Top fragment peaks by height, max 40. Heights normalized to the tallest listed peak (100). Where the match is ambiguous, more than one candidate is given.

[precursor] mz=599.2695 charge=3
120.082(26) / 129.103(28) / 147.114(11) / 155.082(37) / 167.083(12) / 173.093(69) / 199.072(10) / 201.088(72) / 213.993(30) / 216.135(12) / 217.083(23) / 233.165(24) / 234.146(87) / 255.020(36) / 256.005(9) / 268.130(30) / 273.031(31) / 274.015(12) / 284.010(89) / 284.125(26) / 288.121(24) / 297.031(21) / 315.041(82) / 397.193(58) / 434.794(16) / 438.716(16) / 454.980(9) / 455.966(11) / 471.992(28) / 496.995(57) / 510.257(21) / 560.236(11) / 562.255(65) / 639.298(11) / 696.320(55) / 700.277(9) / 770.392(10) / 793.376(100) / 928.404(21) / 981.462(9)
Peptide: AESEAETPSTPGEFESK 99%
Mods: none | Theoretical neutral mass: 1794.7796 Da | Mass error: +4.0 ppm | Explained intensity: 55% | Organism: Homo sapiens | Observed mass: 1794.787 Da
Annotated peaks: 147.11 y1 | 234.15 y2 | 510.26 y4 | 639.30 y5 | 696.32 y6 | 793.38 y7 | 397.19 y7++ | 981.46 y9 | 201.09 b2 | 288.12 b3 | 129.10 y1-H2O | 216.14 y2-H2O | 438.72 y8-H2O++ | 700.28 b7-H2O | 173.09 a2 | 155.08 internal-PG | 199.07 internal-ES-H2O | 217.08 internal-ES | 284.13 internal-PGE | 560.24 internal-PGEFE | 120.08 immonium F

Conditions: Taxon: Homo sapiens. Proteins were cut into peptides with trypsin. Frag. method: HCD.